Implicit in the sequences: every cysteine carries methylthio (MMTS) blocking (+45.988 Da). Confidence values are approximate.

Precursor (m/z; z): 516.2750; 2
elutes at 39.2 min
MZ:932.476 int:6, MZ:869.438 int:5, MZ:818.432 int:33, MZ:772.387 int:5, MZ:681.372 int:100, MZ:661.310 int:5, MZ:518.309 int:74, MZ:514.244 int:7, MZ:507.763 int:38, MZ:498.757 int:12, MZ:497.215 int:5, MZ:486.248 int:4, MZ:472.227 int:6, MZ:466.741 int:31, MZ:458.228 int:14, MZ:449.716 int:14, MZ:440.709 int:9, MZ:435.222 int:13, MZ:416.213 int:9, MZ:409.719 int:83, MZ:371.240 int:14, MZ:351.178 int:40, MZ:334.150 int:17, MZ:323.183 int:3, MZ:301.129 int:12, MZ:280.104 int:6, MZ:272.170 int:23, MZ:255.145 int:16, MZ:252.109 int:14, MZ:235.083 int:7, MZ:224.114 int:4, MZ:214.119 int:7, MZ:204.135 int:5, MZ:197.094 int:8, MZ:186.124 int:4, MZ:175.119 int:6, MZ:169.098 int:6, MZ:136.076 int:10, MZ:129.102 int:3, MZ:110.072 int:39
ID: VNHYFVPR, 0.99
Modified residues: none
Molecular formula: C49H70N14O11
Calculated monoisotopic mass: 1030.5348 Da
Intensity explained: 86%
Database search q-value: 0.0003
Measured neutral mass: 1030.535 Da
Residues the ladder does not order: none
Peak assignments:
MZ:932.476 int:6 id:y7, MZ:869.438 int:5 id:none, MZ:818.432 int:33 id:y6, MZ:772.387 int:5 id:none, MZ:681.372 int:100 id:y5, MZ:661.310 int:5 id:b5, MZ:518.309 int:74 id:y4, MZ:514.244 int:7 id:b4, MZ:507.763 int:38 id:precursor-NH3^2+, MZ:498.757 int:12 id:none, MZ:497.215 int:5 id:b4-NH3, MZ:486.248 int:4 id:a4, MZ:472.227 int:6 id:none, MZ:466.741 int:31 id:y7^2+, MZ:458.228 int:14 id:y7-NH3^2+, MZ:449.716 int:14 id:none, MZ:440.709 int:9 id:none, MZ:435.222 int:13 id:none, MZ:416.213 int:9 id:none, MZ:409.719 int:83 id:y6^2+, MZ:371.240 int:14 id:y3, MZ:351.178 int:40 id:b3, MZ:334.150 int:17 id:b3-NH3, MZ:323.183 int:3 id:a3, MZ:301.129 int:12 id:int. HY, MZ:280.104 int:6 id:none, MZ:272.170 int:23 id:y2, MZ:255.145 int:16 id:y2-NH3, MZ:252.109 int:14 id:int. NH, MZ:235.083 int:7 id:none, MZ:224.114 int:4 id:int. NH-CO, MZ:214.119 int:7 id:b2, MZ:204.135 int:5 id:none, MZ:197.094 int:8 id:b2-NH3, MZ:186.124 int:4 id:a2, MZ:175.119 int:6 id:y1, MZ:169.098 int:6 id:none, MZ:136.076 int:10 id:imm. Y, MZ:129.102 int:3 id:none, MZ:110.072 int:39 id:imm. H

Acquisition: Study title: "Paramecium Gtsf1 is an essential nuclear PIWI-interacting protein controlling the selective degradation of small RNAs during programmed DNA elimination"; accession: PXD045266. The sample material stems from Paramecium triaurelia. Sample details: strain: 51; material: whole cells; time: about 1.5 h before onset of autogamy; extract: anti-FLAG immunoprecipitation. Proteins were proteolysed with trypsin. The instrument was LTQ Orbitrap Elite.